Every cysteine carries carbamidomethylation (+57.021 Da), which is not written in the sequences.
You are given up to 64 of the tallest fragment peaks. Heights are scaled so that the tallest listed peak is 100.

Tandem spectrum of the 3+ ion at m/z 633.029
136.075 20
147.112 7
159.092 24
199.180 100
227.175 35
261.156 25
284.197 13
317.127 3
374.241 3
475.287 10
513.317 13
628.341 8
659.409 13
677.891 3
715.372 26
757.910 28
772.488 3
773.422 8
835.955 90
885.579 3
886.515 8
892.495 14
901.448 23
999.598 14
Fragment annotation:
147.112 y1
199.180 a2
227.175 b2
261.156 y3
284.197 b3
317.127 internal-GVC
374.241 y4
475.287 y5
659.409 y7
677.891 y13++
757.910 y14++
772.488 y8
835.955 y16++
885.579 y9
892.495 y17++
Putative IDs:
1. LLGVCFGHQLLALTLGGK - 99%
Modified residues: only the fixed ones | Share of listed intensity explained: 71% | Bond coverage: 12 of 17 | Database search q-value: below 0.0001 | Protein: Glutamine amidotransferase, class I (PP_1842, Q88LT5) | Position in protein: 94-111 | Precursor neutral mass: 1896.065 Da

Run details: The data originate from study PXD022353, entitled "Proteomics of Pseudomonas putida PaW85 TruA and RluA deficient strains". The sample comes from Pseudomonas putida KT2440. Proteins were subjected to digestion with trypsin. The instrument in this experiment was LTQ Orbitrap XL.